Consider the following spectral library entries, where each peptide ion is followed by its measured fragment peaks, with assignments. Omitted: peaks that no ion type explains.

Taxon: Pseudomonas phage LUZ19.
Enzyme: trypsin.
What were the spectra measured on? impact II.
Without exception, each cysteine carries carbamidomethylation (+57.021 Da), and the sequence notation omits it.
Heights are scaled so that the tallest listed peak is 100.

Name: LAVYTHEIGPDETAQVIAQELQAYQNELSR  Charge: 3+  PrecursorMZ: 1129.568
262.147; 25.3 [y2]
375.231; 20.7 [y3]
442.230; 16.4 [int IAQE]
618.317; 33.5 [y5]
663.313; 22.4 [b12++]
704.837; 31.3 [b13-H2O++]
713.846; 30.8 [b13++]
739.866; 17.6 [y12++]
746.378; 45.4 [y6]
813.396; 78.3 [b15++]
862.926; 52.0 [b16++]
909.441; 100.0 [y7]
927.491; 57.8 [b8]
980.479; 71.4 [y8]
984.511; 20.4 [b9]
1108.536; 82.4 [y9]
1221.624; 57.6 [y10]
1350.665; 40.2 [y11]
1478.725; 29.6 [y12]
1549.757; 36.0 [y13]
Match confidence: 0.99

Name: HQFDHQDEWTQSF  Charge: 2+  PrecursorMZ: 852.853
266.121; 43.1 [b2]
363.162; 32.5 [y3-H2O]
454.684; 46.8 [b7++]
510.188; 21.7 [int HQDE]
519.205; 100.0 [b8++]
528.219; 27.4 [b4]
653.767; 31.6 [b10-H2O++]
665.276; 49.2 [b5]
793.334; 19.0 [b6]
908.360; 23.3 [b7]
1037.403; 52.3 [b8]
Match confidence: 0.99